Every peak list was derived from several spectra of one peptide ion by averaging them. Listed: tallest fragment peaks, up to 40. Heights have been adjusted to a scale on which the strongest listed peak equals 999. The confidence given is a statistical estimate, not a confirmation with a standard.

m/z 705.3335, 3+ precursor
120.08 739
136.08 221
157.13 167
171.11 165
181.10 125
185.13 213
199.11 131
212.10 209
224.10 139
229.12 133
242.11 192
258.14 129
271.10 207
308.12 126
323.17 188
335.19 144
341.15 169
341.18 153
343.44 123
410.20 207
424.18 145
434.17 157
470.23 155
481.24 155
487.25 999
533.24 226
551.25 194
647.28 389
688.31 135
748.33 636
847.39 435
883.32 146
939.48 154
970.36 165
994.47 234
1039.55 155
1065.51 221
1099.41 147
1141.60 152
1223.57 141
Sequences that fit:
#1 SGSGYVPGSVSAAFVTC(cam)PNEK 90%
Molecular formula: C91H140N24O32S
Calculated mass: 2112.9786 Da
Explained intensity: 65%
Bonds covered: 8 of 20
From protein: Protein CutA (CUTA, O60888)
Position in protein: 59-79
Order not fixed by the main ion series: S1-V6, P7-V10, S11-A12, P18-K21
Annotated peaks: {"120.08": "Imm-F", "136.08": "Imm-Y", "212.10": "int PN", "224.10": "int PGS-H2O", "242.11": "int PGS", "258.14": "y2-H2O", "271.10": "b4-H2O", "308.12": "int SGY", "341.15": "int PNE", "341.18": "int VPGS", "434.17": "b5-H2O", "470.23": "y4-NH3", "487.25": "y4", "551.25": "b6", "647.28": "y5", "748.33": "y6", "847.39": "y7", "994.47": "y8", "1065.51": "y9", "1223.57": "y11"}

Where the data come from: The biological material was derived from Homo sapiens. MS/MS fragmentation: HCD.